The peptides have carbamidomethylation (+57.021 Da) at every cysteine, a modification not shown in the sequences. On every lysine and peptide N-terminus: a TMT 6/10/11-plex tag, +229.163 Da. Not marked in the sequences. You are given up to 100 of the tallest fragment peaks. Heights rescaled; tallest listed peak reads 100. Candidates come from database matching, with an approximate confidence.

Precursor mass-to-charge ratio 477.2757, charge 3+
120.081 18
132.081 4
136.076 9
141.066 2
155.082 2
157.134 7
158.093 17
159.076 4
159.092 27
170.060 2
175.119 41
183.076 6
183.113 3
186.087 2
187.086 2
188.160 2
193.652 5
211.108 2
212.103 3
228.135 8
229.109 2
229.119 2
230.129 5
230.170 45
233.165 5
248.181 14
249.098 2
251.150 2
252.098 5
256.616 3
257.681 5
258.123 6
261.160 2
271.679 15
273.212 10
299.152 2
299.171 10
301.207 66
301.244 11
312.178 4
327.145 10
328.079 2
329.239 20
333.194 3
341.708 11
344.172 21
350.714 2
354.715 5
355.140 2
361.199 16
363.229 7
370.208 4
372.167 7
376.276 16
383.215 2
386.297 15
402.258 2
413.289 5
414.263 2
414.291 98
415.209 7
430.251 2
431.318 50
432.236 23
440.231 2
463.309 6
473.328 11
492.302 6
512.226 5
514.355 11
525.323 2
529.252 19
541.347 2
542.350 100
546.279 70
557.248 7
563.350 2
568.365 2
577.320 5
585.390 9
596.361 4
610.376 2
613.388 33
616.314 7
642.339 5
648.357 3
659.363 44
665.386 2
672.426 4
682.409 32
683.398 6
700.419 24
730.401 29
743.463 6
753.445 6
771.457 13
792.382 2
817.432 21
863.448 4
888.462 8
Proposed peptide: ALQASALNAWR
Chance of being right: 99%
Not ruled out: -
Modified residues: only the fixed ones; Theoretical neutral mass: 1428.8040 Da; Precursor mass error: +0.9 ppm; Matched intensity: 72%; Cleavages seen: 10 of 10; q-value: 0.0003; Protein match: Fructose-bisphosphate aldolase C (ALDOC, P09972)
Peaks accounted for: 542.350 = b3, 414.291 = b2, 546.279 = y4, 301.207 = b1, 230.170 = whole tag, 659.363 = y5, 175.119 = y1, 613.388 = b4, 682.409 = b5-H2O, 730.401 = y6, 159.092 = imm W, 700.419 = b5, 432.236 = y3, 817.432 = y7, 344.172 = y2-NH3, 529.252 = y4-NH3, 158.093 = y1-NH3, 361.199 = y2, 386.297 = a2, 771.457 = b6, 514.355 = a3, 273.212 = a1, 299.171 = internal ALN, 585.390 = a4, 228.135 = internal LN, 888.462 = y8, 372.167 = internal NAW, 415.209 = y3-NH3, 753.445 = b6-H2O, 683.398 = b5-NH3, 258.123 = internal AW, 743.463 = a6, 230.129 = internal AW-CO, 642.339 = y5-NH3, 159.076 = internal AS, 596.361 = b4-NH3, 672.426 = a5, 370.208 = internal ALNA, 525.323 = b3-NH3, 141.066 = internal AS-H2O, 186.087 = internal NA

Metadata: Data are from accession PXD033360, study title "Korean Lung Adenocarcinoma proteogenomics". Biological source: Homo sapiens. Recorded for this sample: material: lung tissue; clinical group: never-smoker lung adenocarcinoma without EGFR or ALK alteration; extract: tryptic peptides, high-pH reversed-phase fraction, global proteome; fraction: 15. Cleavage enzyme: trypsin. Fragmentation was carried out by HCD, with Q Exactive as the instrument.